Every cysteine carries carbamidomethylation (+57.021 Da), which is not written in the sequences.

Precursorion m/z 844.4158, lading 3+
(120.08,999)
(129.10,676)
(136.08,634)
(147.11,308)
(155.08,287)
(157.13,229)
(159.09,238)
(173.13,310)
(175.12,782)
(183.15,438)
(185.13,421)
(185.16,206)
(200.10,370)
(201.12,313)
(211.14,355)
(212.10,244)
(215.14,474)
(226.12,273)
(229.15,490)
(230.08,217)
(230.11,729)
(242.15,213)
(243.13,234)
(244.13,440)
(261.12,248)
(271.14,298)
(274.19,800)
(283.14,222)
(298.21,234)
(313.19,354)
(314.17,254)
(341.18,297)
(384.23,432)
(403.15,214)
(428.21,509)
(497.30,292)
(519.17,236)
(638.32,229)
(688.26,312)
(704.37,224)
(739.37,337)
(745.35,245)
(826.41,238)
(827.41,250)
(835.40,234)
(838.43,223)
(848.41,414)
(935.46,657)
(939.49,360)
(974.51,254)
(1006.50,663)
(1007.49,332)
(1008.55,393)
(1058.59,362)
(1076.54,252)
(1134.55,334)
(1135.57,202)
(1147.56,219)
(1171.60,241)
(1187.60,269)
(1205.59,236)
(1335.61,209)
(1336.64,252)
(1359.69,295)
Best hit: IAQALPGMEGTDAAAQASSQMIDVR (confidence 0.90)
PTMs: none | Chemical formula: C104H175N31O38S2 | Precursor mass error: +3.9 ppm | Share of listed intensity explained: 27% | Cleavages seen: 11 of 24 | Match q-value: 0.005 | Neutral mass: 2530.226 Da
Identified fragments: [(274.19, "y2"), (175.12, "y1"), (1006.50, "y9"), (935.46, "y8"), (384.23, "b4"), (185.13, "b2"), (848.41, "y7"), (313.19, "b3"), (1134.55, "y10"), (271.14, "internal AQA"), (497.30, "b5"), (1187.60, "y11-H2O"), (1205.59, "y11"), (157.13, "a2")]

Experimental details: The sample is from Sporothrix sp. Cleaved with trypsin. Acquisition details: instrument Orbitrap Exploris 480, fragmentation HCD.